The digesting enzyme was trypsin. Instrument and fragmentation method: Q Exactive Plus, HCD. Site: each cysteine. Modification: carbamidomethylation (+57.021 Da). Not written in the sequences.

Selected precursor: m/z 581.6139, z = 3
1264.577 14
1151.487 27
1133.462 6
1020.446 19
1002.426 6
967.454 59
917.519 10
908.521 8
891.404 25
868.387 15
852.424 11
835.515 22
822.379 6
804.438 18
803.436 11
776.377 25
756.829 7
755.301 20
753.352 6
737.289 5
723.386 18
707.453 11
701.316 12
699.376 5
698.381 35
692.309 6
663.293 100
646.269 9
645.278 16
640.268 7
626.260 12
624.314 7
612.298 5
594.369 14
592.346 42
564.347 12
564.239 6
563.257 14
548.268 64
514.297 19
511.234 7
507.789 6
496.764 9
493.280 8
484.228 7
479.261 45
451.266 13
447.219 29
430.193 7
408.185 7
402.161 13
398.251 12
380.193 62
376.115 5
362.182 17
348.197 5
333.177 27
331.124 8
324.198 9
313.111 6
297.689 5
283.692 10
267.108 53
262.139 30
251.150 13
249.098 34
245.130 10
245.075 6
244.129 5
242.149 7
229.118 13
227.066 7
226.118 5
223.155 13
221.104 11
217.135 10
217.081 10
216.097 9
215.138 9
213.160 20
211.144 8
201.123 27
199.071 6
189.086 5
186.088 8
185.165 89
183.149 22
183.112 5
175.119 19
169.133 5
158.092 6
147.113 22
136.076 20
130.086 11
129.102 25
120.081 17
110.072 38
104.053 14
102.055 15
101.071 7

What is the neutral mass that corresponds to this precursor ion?
With 1.00728 as the proton mass, (m/z − 1.00728) × 3 = 1741.820 Da.

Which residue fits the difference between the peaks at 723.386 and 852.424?
The gap amounts to 129.038; the matching residue is glutamate (E) at residue mass 129.043.

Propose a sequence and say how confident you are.
VIEHIMEDLDTNADK
Match probability: 99%

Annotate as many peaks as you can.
{"y6": 663.293, "a2": 185.165, "y5": 548.268, "int(IEH)": 380.193, "b8": 967.454, "int(EH)": 267.108, "b4": 479.261, "b5": 592.346, "immonium H": 110.072, "int(EH-H2O)": 249.098, "y2": 262.139, "y4": 447.219, "y10": 1151.487, "int(DL-CO)": 201.123, "y3": 333.177, "y7": 776.377, "y1-H2O": 129.102, "y8": 891.404, "y1": 147.113, "b2": 213.160, "y9": 1020.446, "b6": 723.386, "int(IEH-H2O)": 362.182, "y6-H2O": 645.278, "immonium E": 102.055, "y11": 1264.577, "immonium M": 104.053, "a4": 451.266, "int(DL)": 229.118, "int(HI)": 251.150, "int(DTNA)": 402.161, "int(HI-CO)": 223.155, "y12 2+": 701.316, "a5": 564.347, "y1-NH3": 130.086, "b7": 852.424, "int(IM-CO)": 217.135, "int(IM)": 245.130, "int(DT)": 217.081, "int(TN)": 216.097, "y6-NH3": 646.269, "int(DTN)": 331.124, "int(IEHI)": 493.280, "int(NA)": 186.088, "y4-NH3": 430.193, "int(EHIM)": 511.234, "int(ED-H2O)": 227.066, "y13-H2O 2+": 756.829, "b8 2+": 484.228, "y14 2+": 822.379, "int(DT-H2O)": 199.071, "y12-H2O 2+": 692.309, "int(NA-CO)": 158.092, "int(DTN-H2O)": 313.111, "int(ED)": 245.075, "int(DT-CO)": 189.086, "y2-H2O": 244.129, "int(MED)": 376.115}

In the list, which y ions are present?
y1, y2, y3, y4, y5, y6, y7, y8, y9, y10, y11, y12 and y14.